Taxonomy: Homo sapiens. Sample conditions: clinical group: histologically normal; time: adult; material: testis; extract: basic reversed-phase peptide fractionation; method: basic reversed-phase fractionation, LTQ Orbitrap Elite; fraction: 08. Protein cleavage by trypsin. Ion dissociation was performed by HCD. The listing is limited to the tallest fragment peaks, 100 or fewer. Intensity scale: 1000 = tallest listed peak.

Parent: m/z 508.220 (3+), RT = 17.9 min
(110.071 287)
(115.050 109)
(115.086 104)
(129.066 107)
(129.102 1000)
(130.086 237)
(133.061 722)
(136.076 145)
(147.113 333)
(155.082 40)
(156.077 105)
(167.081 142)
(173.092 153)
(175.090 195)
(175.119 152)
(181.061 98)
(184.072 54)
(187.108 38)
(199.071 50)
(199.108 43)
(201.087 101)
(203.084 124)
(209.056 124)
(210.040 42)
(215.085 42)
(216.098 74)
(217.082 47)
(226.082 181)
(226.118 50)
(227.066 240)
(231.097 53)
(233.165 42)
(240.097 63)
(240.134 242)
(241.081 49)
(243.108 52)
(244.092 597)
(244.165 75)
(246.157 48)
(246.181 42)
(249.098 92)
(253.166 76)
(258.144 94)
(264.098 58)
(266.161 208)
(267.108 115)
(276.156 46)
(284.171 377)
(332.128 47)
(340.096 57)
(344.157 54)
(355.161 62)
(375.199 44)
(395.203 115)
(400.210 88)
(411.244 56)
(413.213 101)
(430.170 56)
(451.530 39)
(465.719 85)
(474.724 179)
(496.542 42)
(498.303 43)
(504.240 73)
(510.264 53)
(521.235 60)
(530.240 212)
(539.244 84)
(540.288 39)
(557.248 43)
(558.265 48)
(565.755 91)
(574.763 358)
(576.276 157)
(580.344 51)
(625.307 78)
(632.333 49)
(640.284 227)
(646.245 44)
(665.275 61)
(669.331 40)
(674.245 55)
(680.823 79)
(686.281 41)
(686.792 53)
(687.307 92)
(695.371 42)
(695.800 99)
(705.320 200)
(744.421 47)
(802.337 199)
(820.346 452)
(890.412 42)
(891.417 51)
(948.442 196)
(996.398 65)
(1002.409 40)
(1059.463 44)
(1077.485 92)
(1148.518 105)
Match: N(deam)QMAEKDEYEHK (0.50); or NQ(deam)MAEKDEYEHK (0.45)
These differ only in where the modification sits.
Protein: Heat shock-related 70 kDa protein 2 (HSPA2, P54652); Organism: Homo sapiens; Neutral mass: 1521.638 Da
Interpreted peaks under the best match:
y1-H2O: 129.10
b2: 244.09
y6: 820.35
y2: 284.17
y9++: 574.76
y1: 147.11
H immonium: 110.07
internal-EK-H2O: 240.13
b2-NH3: 227.07
y1-NH3: 130.09
y10++: 640.28
y8-H2O++: 530.24
y2-H2O: 266.16
y5: 705.32
y6-H2O: 802.34
y7: 948.44
internal-MA-CO: 175.09
b2-H2O: 226.08
y7++: 474.72
y4: 576.28
internal-AE-CO: 173.09
Y immonium: 136.08
internal-MA: 203.08
internal-EH: 267.11
y3-H2O: 395.20
y9: 1148.52
y3: 413.21
internal-AE: 201.09
y11-NH3++: 695.80
internal-EK: 258.14
internal-EH-H2O: 249.10
y5-H2O: 687.31
y8: 1077.49
y9-H2O++: 565.76
y7-H2O++: 465.72
y8++: 539.24
a2: 216.10
internal-YEH: 430.17
y5-H2O++: 344.16
y4-H2O: 558.27
internal-MAE: 332.13
y8-H2O: 1059.46
b6-NH3: 686.28